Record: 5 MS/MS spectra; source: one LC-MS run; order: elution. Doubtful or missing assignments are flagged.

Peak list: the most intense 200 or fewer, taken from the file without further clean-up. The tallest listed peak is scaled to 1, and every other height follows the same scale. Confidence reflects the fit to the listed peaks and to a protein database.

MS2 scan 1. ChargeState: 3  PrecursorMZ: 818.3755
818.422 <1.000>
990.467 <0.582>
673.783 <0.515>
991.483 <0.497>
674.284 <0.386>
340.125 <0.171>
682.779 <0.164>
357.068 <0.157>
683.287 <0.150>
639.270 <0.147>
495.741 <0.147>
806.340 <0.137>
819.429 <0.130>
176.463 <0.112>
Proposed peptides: {"DSHVTEHLQDDSVPTETSAEQK": "possible, 60%", "other": "possible, 40%"}
Fragment assignments:
m/z 340.125: b3
m/z 495.741: y9++
m/z 639.270: b11++
m/z 673.783: b12-H2O++
m/z 674.284: b12-H2O++ iso1
m/z 682.779: b12++
m/z 806.340: b7
m/z 990.467: y9

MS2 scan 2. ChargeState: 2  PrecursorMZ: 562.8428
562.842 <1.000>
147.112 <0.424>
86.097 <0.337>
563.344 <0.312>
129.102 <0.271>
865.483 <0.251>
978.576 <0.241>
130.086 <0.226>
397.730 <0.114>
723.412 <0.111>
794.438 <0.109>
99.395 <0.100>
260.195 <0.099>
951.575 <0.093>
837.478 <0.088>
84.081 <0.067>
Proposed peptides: {"RPILENAALK": "probable, 90%"}
Fragment assignments:
m/z 84.081: K-NH3 immonium
m/z 86.097: L/I immonium
m/z 129.102: y1-H2O
m/z 130.086: y1-NH3
m/z 147.112: y1
m/z 260.195: y2
m/z 397.730: b7++
m/z 562.842: prec++
m/z 563.344: prec++ iso1
m/z 723.412: b6
m/z 794.438: b7
m/z 865.483: b8
m/z 978.576: b9

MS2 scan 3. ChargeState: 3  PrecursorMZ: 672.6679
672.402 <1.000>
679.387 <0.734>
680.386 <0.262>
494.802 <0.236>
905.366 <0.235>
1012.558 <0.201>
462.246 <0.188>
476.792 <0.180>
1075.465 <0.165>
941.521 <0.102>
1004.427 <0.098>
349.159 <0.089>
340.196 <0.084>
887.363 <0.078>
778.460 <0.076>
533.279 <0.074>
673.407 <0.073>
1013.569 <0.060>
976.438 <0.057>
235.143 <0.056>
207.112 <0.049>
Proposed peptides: {"DKEATDGMGVAYVPNHIAK": "probable, 90%"}
Fragment assignments:
m/z 340.196: y6++
m/z 349.159: int PNH
m/z 462.246: int PNHI
m/z 533.279: int PNHIA
m/z 679.387: y6
m/z 680.386: y6 iso1
m/z 778.460: y7
m/z 887.363: b9-H2O
m/z 905.366: b9
m/z 941.521: y8
m/z 976.438: a10
m/z 1004.427: b10
m/z 1012.558: y9
m/z 1013.569: y9 iso1
m/z 1075.465: b11

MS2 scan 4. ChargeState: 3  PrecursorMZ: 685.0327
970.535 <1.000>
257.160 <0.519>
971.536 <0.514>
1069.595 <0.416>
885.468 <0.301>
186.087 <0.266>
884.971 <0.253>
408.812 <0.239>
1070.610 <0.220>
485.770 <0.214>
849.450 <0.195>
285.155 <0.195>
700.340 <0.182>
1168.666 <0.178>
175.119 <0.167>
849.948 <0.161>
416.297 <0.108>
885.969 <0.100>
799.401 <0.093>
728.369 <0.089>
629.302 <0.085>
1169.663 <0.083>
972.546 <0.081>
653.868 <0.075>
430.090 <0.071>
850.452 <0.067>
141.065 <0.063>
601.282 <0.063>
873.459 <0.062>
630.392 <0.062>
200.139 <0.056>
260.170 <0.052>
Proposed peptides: {"AGGVASGFTHVVPNEVDIKR": "probable, 90%"}
Fragment assignments:
m/z 175.119: y1
m/z 186.087: b3
m/z 200.139: y3-NH3++
m/z 257.160: y4-H2O++
m/z 285.155: b4
m/z 416.297: y3
m/z 485.770: y8++
m/z 629.302: b8-H2O
m/z 630.392: y5
m/z 849.450: y15++
m/z 849.948: y15++ iso1
m/z 850.452: y15++ iso2
m/z 884.971: y16++
m/z 885.468: y16++ iso1
m/z 885.969: y16++ iso2
m/z 970.535: y8
m/z 971.536: y8 iso1
m/z 972.546: y8 iso2
m/z 1069.595: y9
m/z 1168.666: y10
m/z 1169.663: y10 iso1

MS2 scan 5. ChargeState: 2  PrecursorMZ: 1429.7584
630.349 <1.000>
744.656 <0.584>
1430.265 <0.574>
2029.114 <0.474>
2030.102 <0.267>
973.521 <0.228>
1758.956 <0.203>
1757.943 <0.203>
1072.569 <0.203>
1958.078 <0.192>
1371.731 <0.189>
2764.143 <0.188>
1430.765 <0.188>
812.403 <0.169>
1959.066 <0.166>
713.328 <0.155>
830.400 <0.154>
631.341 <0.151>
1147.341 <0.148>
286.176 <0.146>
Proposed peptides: {"TALMDAAGVASLLTTAEAVVTEIPKEEK": "probable, 90%"}
Fragment assignments:
m/z 286.176: b3
m/z 630.349: y5
m/z 713.328: b8-H2O
m/z 812.403: b9-H2O
m/z 830.400: b9
m/z 973.521: y8
m/z 1072.569: y9
m/z 1371.731: y12
m/z 1757.943: y16
m/z 1758.956: y16 iso1
m/z 1958.078: y18
m/z 1959.066: y18 iso1
m/z 2029.114: y19
m/z 2030.102: y19 iso1

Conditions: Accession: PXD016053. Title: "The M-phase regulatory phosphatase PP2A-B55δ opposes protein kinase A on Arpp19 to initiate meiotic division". Sample: Xenopus laevis. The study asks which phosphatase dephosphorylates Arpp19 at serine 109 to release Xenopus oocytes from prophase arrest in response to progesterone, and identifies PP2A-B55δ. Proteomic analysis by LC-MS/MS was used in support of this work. Digestion was done with trypsin. The instrument was Q Exactive Plus.